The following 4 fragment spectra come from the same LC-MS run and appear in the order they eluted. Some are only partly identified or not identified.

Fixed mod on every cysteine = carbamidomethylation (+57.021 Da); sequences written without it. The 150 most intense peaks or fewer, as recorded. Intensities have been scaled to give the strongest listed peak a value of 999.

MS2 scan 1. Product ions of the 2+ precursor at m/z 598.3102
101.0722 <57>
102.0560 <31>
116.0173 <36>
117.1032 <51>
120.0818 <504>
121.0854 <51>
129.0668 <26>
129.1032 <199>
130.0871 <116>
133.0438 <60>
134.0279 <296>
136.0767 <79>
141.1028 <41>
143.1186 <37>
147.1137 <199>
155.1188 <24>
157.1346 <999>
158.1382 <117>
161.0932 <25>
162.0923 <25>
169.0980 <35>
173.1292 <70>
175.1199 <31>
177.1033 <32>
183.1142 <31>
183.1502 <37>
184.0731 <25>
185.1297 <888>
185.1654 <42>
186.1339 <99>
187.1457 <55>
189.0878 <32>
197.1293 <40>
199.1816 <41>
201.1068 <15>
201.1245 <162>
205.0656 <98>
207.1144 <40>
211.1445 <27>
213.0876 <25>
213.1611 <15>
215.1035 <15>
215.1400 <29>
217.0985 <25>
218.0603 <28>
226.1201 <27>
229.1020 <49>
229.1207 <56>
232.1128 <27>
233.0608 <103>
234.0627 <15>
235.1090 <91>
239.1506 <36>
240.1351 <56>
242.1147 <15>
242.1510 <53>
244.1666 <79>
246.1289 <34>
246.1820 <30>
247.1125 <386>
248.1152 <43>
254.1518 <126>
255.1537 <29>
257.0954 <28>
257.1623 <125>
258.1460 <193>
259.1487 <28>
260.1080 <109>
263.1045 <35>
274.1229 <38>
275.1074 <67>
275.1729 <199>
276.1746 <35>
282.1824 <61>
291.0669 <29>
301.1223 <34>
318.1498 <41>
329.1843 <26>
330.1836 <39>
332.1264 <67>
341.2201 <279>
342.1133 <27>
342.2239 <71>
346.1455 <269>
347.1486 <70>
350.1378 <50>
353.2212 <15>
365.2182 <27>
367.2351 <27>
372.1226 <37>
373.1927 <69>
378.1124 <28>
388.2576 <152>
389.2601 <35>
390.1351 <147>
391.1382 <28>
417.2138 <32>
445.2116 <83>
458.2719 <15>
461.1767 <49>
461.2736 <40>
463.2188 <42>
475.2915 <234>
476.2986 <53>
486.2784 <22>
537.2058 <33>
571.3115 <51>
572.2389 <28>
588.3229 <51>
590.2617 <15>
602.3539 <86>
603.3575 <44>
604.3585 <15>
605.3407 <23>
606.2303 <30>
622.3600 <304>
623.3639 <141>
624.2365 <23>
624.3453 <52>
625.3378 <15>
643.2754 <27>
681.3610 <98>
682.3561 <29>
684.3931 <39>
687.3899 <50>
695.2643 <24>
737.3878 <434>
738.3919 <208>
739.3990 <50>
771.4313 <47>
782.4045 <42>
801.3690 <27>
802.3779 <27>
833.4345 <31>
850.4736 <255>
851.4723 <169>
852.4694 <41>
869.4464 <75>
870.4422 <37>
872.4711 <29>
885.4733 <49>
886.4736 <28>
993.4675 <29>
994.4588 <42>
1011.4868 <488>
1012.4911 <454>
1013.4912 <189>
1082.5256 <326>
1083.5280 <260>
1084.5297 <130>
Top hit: IACLDFSLQK via the M+1 peak
Estimated confidence: 90%
Mods: only the fixed ones; Calculated mass: 1193.6114 Da; Precursor neutral mass: 1194.606 Da (M+1 peak)
Interpreted peaks: 147.1137 is y1; 275.1729 is y2; 388.2576 is y3; 475.2915 is y4; 622.3600 is y5; 737.3878 is y6; 850.4736 is y7; 185.1297 is b2; 129.1032 is y1-18; 130.0871 is y1-17; 257.1623 is y2-18; 258.1460 is y2-17; 157.1346 is a2; 173.1292 is internal SL-28; 183.1142 is internal SL-18; 201.1245 is internal SL; 207.1144 is internal FS-28; 217.0985 is internal FS-18; 229.1207 is internal LD; 235.1090 is internal FS; 242.1510 is internal LQ; 246.1289 is internal CL-28; 263.1045 is internal DF; 274.1229 is internal CL; 329.1843 is internal SLQ; 332.1264 is internal DFS-18; 350.1378 is internal DFS; 463.2188 is internal LDFS; 101.0722 is Imm-Q; 120.0818 is Imm-F; 133.0438 is Imm-C(cam); 121.0854 is Imm-F 13C; 158.1382 is a2 13C; 186.1339 is b2 13C; 259.1487 is y2-17 13C; 276.1746 is y2 13C; 389.2601 is y3 13C; 476.2986 is y4 13C; 623.3639 is y5 13C; 738.3919 is y6 13C; 739.3990 is y6 13C2; 851.4723 is y7 13C; 852.4694 is y7 13C2

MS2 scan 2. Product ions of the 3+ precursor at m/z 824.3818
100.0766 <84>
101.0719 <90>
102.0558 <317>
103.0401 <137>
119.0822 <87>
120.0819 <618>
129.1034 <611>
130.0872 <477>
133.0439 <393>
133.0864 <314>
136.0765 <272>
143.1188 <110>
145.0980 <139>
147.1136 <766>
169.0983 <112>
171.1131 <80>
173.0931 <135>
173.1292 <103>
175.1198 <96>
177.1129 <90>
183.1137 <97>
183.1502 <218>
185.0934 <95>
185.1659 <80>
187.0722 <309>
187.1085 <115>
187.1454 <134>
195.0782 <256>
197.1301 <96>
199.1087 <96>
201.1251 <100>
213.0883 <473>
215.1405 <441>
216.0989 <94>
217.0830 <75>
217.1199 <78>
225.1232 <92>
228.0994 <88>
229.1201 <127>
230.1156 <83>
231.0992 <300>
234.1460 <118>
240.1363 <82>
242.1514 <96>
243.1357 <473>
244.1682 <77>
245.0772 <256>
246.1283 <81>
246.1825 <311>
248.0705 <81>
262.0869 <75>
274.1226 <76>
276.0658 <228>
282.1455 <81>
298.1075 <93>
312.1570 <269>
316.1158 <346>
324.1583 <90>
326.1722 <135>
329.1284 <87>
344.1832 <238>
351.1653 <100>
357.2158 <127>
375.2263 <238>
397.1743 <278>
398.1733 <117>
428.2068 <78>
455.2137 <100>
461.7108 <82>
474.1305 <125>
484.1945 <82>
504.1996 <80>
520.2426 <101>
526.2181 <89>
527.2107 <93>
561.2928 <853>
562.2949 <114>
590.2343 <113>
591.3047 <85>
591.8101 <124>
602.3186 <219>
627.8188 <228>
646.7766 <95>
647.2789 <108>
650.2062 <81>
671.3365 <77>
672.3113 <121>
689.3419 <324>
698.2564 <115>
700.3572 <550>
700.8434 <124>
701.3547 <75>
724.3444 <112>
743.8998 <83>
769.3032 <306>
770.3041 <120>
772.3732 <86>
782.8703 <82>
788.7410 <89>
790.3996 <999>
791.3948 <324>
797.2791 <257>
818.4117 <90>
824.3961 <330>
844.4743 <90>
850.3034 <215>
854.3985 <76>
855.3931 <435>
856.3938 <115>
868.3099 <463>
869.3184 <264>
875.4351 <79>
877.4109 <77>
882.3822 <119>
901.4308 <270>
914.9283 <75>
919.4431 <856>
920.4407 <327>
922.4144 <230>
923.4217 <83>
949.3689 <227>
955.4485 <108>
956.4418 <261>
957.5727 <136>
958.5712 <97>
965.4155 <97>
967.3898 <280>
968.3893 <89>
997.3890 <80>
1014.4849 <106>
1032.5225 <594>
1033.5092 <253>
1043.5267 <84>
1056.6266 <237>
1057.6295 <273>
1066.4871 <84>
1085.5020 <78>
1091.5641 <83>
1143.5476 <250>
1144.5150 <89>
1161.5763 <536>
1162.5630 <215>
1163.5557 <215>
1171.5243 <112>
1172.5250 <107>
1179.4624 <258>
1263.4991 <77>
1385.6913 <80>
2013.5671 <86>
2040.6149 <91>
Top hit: ATCDSDFAVETLELETQGEEVK
Estimated confidence: 99%
Mods: only the fixed ones; Calculated mass: 2470.1057 Da; Precursor neutral mass: 2470.124 Da
Interpreted peaks: 147.1136 is y1; 246.1825 is y2; 375.2263 is y3; 561.2928 is y5; 790.3996 is y7; 919.4431 is y8; 1032.5225 is y9; 1161.5763 is y10; 173.0931 is b2; 650.2062 is b6; 797.2791 is b7; 868.3099 is b8; 967.3898 is b9; 129.1034 is y1-18; 130.0872 is y1-17; 357.2158 is y3-18; 671.3365 is y6-18; 901.4308 is y8-18; 1143.5476 is y10-18; 850.3034 is b8-18; 949.3689 is b9-18; 1179.4624 is b11-18; 145.0980 is a2; 298.1075 is internal GEE-18; 316.1158 is internal GEE; 326.1722 is internal ETL-18; 344.1832 is internal ETL; 101.0719 is Imm-Q; 102.0558 is Imm-E; 120.0819 is Imm-F; 133.0439 is Imm-C(cam); 562.2949 is y5 13C; 869.3184 is b8 13C; 920.4407 is y8 13C; 968.3893 is b9 13C

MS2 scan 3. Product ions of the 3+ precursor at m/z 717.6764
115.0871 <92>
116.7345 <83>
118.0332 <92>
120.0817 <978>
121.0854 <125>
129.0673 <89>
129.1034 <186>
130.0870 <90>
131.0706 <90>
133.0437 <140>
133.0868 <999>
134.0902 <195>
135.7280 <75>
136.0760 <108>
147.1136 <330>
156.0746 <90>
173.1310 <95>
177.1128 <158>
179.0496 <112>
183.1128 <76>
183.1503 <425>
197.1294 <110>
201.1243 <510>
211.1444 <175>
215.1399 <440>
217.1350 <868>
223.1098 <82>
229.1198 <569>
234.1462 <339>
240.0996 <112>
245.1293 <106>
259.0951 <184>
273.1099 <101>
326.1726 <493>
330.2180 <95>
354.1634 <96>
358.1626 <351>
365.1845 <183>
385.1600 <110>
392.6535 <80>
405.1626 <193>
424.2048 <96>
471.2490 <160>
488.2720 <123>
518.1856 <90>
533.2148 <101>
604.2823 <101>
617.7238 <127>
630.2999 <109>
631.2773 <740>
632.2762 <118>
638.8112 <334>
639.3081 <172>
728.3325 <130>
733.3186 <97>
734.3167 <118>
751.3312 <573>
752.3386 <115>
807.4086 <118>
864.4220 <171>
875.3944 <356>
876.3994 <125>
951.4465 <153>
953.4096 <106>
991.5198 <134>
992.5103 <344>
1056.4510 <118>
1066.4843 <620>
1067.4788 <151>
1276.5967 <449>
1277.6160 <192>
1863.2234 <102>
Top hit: VEELCPFPLDSLQ(deam)QEMSK
Estimated confidence: 75%
Other possibilities: VEELCPFPLDSLQQ(deam)EMSK 25%
The peaks do not settle the modification site.
Precursor neutral mass: 2150.007 Da
Interpreted peaks for the first candidate: 147.1136 is y1; 234.1462 is y2; 365.1845 is y3; 751.3312 is y6; 864.4220 is y7; 951.4465 is y8; 1066.4843 is y9; 638.8112 is y11^2; 229.1198 is b2; 358.1626 is b3; 471.2490 is b4; 631.2773 is b5; 728.3325 is b6; 875.3944 is b7; 129.1034 is y1-18; 130.0870 is y1-17; 604.2823 is y5-18; 733.3186 is y6-18; 734.3167 is y6-17; 424.2048 is y7-17^2; 630.2999 is y11-17^2; 201.1243 is a2; 183.1503 is internal PL-28; 211.1444 is internal PL; 217.1350 is internal PF-28; 245.1293 is internal PF; 259.0951 is internal EE; 326.1726 is internal PLD; 405.1626 is internal CPF; 120.0817 is Imm-F; 133.0437 is Imm-C(cam); 121.0854 is Imm-F 13C; 632.2762 is b5 13C; 639.3081 is y11^2 13C; 752.3386 is y6 13C; 876.3994 is b7 13C; 1067.4788 is y9 13C

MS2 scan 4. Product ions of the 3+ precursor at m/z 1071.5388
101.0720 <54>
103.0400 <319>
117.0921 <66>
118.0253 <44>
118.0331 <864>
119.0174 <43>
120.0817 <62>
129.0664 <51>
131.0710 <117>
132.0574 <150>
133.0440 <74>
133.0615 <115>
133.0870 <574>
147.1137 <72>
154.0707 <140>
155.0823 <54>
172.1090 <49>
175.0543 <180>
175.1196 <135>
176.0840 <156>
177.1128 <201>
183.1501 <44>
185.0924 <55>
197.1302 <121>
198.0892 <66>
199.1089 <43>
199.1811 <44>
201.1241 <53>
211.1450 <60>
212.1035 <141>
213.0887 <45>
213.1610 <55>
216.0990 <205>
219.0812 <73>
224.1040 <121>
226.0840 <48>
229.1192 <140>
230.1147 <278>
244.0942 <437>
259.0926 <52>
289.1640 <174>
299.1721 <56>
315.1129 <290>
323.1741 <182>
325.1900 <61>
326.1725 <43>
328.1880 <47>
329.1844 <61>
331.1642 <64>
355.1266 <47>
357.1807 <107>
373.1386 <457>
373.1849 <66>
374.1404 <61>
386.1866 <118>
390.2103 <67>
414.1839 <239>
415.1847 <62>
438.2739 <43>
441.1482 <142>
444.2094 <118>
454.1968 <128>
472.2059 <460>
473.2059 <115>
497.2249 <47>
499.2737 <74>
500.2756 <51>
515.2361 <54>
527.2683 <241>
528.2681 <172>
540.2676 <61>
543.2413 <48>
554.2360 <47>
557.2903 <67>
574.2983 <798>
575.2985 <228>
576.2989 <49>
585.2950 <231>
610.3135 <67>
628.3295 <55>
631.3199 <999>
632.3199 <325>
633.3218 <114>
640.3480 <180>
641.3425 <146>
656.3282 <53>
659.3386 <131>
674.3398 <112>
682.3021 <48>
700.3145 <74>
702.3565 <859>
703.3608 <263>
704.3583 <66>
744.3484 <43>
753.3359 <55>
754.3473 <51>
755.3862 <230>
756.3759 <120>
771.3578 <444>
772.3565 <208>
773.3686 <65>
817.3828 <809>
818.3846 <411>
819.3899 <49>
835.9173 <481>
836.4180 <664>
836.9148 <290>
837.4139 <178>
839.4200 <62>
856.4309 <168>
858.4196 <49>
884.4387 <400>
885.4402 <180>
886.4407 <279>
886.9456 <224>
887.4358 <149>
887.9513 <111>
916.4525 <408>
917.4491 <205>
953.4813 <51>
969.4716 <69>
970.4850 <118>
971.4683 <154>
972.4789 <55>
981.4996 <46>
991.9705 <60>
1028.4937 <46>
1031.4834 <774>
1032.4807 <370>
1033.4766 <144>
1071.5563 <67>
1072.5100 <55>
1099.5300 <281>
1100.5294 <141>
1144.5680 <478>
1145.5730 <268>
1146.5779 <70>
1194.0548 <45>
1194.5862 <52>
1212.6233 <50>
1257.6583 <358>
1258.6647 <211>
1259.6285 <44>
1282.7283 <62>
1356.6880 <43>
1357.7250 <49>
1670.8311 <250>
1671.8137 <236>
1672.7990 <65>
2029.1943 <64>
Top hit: N(deam)QEVIDAISGAITQTPGCVLLDVDAGPSTNR
Estimated confidence: 85%
Other possibilities: NQ(deam)EVIDAISGAITQTPGCVLLDVDAGPSTNR 15%
The peaks do not settle the modification site.
Mods: deamidation on N1; Calculated mass: 3211.5667 Da; Precursor neutral mass: 3211.595 Da
Interpreted peaks for the first candidate: 175.1196 is y1; 289.1640 is y2; 390.2103 is y3; 574.2983 is y5; 631.3199 is y6; 702.3565 is y7; 817.3828 is y8; 916.4525 is y9; 1031.4834 is y10; 1144.5680 is y11; 1257.6583 is y12; 1670.8311 is y16; 835.9173 is y16^2; 886.4407 is y17^2; 244.0942 is b2; 373.1386 is b3; 472.2059 is b4; 585.2950 is b5; 700.3145 is b6; 771.3578 is b7; 884.4387 is b8; 971.4683 is b9; 1028.4937 is b10; 1099.5300 is b11; 1212.6233 is b12; 373.1849 is y3-17; 226.0840 is b2-18; 355.1266 is b3-18; 454.1968 is b4-18; 682.3021 is b6-18; 753.3359 is b7-18; 216.0990 is a2; 444.2094 is a4; 129.0664 is internal GA; 155.0823 is internal PG; 185.0924 is internal PS; 199.1089 is internal TP; 201.1241 is internal IS; 212.1035 is internal TQ-18; 213.1610 is internal VI; 229.1192 is internal EV; 230.1147 is internal TQ; 315.1129 is internal PGC; 328.1880 is internal VID; 329.1844 is internal AISG; 331.1642 is internal TQT; 357.1807 is internal QEV; 414.1839 is internal PGCV; 527.2683 is internal PGCVL; 640.3480 is internal PGCVLL; 101.0720 is Imm-Q; 133.0440 is Imm-C(cam); 374.1404 is b3 13C; 415.1847 is internal PGCV 13C; 473.2059 is b4 13C; 528.2681 is internal PGCVL 13C; 575.2985 is y5 13C; 576.2989 is y5 13C2; 632.3199 is y6 13C; 633.3218 is y6 13C2; 703.3608 is y7 13C; 704.3583 is y7 13C2; 772.3565 is b7 13C; 818.3846 is y8 13C; 819.3899 is y8 13C2; 836.4180 is y16^2 13C; 836.9148 is y16^2 13C2; 837.4139 is y16^2 13C3; 885.4402 is b8 13C; 886.9456 is y17^2 13C; 917.4491 is y9 13C; 972.4789 is b9 13C; 1032.4807 is y10 13C; 1033.4766 is y10 13C2; 1100.5294 is b11 13C; 1145.5730 is y11 13C; 1146.5779 is y11 13C2; 1258.6647 is y12 13C

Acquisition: The material is from Homo sapiens. Cleavage enzyme: trypsin. Fragmentation was carried out by HCD.